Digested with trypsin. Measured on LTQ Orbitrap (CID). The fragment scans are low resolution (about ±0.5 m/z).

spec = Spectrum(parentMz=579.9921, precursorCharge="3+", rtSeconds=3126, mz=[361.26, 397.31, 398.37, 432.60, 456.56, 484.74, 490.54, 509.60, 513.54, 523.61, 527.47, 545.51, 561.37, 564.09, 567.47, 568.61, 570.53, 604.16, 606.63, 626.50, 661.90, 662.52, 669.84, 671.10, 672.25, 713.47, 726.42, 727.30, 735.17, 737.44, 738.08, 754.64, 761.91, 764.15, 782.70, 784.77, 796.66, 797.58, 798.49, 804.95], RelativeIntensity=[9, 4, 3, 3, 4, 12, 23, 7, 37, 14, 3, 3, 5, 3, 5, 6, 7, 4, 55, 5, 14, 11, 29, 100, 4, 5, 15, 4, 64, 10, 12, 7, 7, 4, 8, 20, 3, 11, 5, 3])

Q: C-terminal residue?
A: Arginine, i.e. R.

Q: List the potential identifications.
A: GLVKEGENPLRVAAER (very strong, 99%)

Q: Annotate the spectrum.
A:
m/z 490.54: y_13(3+)
m/z 513.54: y_9(2+)
m/z 523.61: y_14(3+)
m/z 606.63: y_11(2+)
m/z 661.90: y_12-H2O(2+)
m/z 671.10: y_12(2+)
m/z 713.47: b_7
m/z 735.17: y_13(2+)
m/z 784.77: y_14(2+)
m/z 797.58: y_7-NH3
m/z 798.49: y_7-NH3 13C

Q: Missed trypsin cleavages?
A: 2, located after K4 and R11.

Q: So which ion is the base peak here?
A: Peak m/z 671.10 -> y_12(2+): the last 12 residues (EGENPLRVAAER), charge 2+.

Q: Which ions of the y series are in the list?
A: y9, y11, y12, y13 and y14.

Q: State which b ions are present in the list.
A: b7.